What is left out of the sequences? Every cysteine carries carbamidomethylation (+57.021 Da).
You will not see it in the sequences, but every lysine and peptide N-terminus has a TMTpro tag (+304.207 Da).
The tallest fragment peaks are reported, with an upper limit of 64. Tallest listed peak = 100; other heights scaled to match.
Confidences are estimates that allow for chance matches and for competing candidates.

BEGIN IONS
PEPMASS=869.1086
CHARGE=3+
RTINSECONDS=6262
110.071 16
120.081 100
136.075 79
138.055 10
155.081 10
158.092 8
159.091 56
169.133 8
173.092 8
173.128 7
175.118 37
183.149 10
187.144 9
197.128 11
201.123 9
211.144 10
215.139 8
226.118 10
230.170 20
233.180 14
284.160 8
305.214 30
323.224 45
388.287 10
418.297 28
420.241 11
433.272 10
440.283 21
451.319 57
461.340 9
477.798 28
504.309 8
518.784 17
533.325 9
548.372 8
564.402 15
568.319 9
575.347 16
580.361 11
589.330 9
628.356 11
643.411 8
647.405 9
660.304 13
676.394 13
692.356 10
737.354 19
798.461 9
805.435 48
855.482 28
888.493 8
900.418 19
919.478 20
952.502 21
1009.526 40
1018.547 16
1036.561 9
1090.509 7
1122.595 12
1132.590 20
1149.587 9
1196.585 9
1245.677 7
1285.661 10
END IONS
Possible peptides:
  QAATEFGWTLNYGGIALM[Oxidation]WR, probability 98%
Molecular formula: C114[13C]7H178N28[15N]2O32S; Precursor mass error: -3.1 ppm; Explained intensity: 55%; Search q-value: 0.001; Protein: 6-phosphogluconate dehydrogenase, decarboxylating (PGD, P52209); Location: 344-363; Species: Homo sapiens; Order taken from the database: W8-L10, N11-Y12, G13-I15, A16-W19
Fragment assignments:
120.08,immonium F
136.08,immonium Y
155.08,int. AT-H2O
158.09,y1-NH3
159.09,immonium W
173.09,int. AT
175.12,y1
187.14,int. TL-CO
197.13,int. TL-H2O
215.14,int. TL
305.21,intact tag
433.27,b1
504.31,b2
575.35,b3
628.36,y5-CH4SO
676.39,b4
692.36,y5
798.46,y7-CH4SO
805.44,b5
855.48,y8-CH4SO
919.48,y8
952.50,b6
1009.53,b7
1018.55,y9-CH4SO
1132.59,y10-CH4SO
1196.59,y10
1245.68,y11-CH4SO
Probably co-isolated: GTCNYYANAYSFWLATIER, 3+, precursor 868.75. Ions: y5 589.33, b4 737.35, y7 888.49, b5 900.42, y9 1122.60, y10 1285.66

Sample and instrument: Sample: Homo sapiens. The sample was digested using trypsin. Acquisition details: instrument Orbitrap Exploris 480, fragmentation HCD.